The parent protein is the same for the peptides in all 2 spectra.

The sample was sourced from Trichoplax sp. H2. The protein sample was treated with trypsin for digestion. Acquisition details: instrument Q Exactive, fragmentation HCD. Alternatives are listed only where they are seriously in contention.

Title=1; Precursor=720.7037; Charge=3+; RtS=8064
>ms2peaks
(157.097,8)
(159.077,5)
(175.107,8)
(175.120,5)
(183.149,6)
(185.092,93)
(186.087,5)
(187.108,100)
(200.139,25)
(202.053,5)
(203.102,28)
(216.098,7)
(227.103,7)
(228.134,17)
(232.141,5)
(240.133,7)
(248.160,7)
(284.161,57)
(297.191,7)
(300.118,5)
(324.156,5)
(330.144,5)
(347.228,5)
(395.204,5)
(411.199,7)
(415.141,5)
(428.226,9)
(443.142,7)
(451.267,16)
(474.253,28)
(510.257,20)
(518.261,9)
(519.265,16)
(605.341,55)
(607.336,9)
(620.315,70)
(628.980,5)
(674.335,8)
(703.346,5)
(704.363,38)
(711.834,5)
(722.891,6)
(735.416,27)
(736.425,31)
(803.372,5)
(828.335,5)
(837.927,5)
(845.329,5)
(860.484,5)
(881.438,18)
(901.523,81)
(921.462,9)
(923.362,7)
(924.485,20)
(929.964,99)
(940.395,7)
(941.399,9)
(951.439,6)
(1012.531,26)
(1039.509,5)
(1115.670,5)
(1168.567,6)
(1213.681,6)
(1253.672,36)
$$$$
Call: TTVPSDDQSNTLPAKPIYGR
Certainty: 99%
Fragment assignments: 175.11 [a2], 175.12 [y1], 185.09 [b2-H2O], 200.14 [int(AK)], 203.10 [b2], 216.10 [int(QS)], 232.14 [y2], 284.16 [b3-H2O], 297.19 [int(PAK)], 300.12 [int(PSD)], 395.20 [y3], 451.27 [y8^2], 605.34 [y5], 620.32 [y17^3], 722.89 [y13^2], 837.93 [y15^2], 881.44 [y16^2], 901.52 [y8], 921.46 [y17-NH3^2], 929.96 [y17^2], 1115.67 [y10]

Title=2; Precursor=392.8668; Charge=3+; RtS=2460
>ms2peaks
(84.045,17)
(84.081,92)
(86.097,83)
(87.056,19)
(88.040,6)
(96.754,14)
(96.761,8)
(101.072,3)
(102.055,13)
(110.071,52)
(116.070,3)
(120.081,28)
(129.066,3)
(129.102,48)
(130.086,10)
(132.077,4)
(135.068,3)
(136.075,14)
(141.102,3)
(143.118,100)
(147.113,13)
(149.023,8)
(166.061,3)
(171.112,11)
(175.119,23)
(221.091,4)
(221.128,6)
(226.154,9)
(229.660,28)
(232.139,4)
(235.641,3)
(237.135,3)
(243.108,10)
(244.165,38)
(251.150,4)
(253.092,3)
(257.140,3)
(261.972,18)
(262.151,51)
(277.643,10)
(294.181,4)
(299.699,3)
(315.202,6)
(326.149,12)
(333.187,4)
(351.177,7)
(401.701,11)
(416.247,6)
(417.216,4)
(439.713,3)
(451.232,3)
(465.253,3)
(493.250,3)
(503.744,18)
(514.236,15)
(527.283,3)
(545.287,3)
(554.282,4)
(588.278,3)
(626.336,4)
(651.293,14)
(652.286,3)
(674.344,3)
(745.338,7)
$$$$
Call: GLGANLHHDSR
Certainty: 99%
Fragment assignments: 86.10 [immonium L/I], 87.06 [immonium N], 88.04 [immonium D], 101.07 [int(GA-CO)], 110.07 [immonium H], 129.07 [int(GA)], 143.12 [a2], 171.11 [b2], 175.12 [y1], 243.11 [int(GAN)], 251.15 [int(LH)], 253.09 [int(HD)], 262.15 [y2], 326.15 [y5^2], 439.71 [y7^2], 503.74 [y9^2], 514.24 [y4], 651.29 [y5]

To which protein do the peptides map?
Cytoplasmic dynein 2 heavy chain 1 (TRIADDRAFT_22099, B3RS55, Trichoplax adhaerens).